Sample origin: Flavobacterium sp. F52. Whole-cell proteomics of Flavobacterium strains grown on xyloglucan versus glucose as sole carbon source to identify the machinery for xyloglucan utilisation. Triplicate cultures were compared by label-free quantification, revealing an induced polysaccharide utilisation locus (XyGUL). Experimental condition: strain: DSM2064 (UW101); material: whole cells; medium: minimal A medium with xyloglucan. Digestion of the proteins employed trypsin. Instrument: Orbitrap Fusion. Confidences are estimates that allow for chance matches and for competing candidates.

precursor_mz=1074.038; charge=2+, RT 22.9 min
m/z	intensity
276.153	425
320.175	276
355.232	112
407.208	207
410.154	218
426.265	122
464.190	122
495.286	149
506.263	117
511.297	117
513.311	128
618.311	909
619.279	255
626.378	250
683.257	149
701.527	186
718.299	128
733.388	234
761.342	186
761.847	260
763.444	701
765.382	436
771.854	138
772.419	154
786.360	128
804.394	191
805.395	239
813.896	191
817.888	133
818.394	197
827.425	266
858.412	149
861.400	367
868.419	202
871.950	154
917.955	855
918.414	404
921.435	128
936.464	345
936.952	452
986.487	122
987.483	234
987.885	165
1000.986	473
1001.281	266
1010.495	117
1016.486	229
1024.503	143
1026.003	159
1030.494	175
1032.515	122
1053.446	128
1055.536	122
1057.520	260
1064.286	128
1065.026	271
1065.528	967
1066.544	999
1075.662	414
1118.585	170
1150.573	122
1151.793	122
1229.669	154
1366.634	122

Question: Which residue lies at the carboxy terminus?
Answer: Lysine, K.

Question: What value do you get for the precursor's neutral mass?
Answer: 2146.061 Da, i.e. (m/z − 1.00728) × 2.

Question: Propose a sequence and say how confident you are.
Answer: VNVISIHSEHINADNVEEK
Estimated confidence: 99%

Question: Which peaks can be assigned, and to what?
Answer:
ion	m/z
y2	276.153
b4	426.265
b5-H2O	495.286
b5	513.311
y5	618.311
b6	626.378
y13 2+	761.342
y13 2+ isotope	761.847
b7	763.444
b14 2+	765.382
y7-H2O	786.360
b15-NH3 2+	813.896
y14 2+	817.888
y14 2+ isotope	818.394
y15 2+	861.400
b16 2+	871.950
y16 2+	917.955
y8	918.414
b17 2+	936.464
b18 2+	1000.986
y18 2+	1024.503
precursor-H2O 2+	1065.026
precursor-NH3 2+	1065.528
b11	1229.669
y12-H2O	1366.634

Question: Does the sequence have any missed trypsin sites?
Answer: No missed sites.

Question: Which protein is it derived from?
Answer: CTP synthase (pyrG, A0A444VUG9, Flavobacterium anhuiense), residues 327 to 345.

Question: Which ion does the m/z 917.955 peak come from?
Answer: m/z: 917.955 | Ion: y16 2+ | Description: the last 16 residues (ISIHSEHINADNVEEK), charge 2+

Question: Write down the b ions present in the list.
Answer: b4, b5, b6, b7, b11, b14, b16, b17 and b18.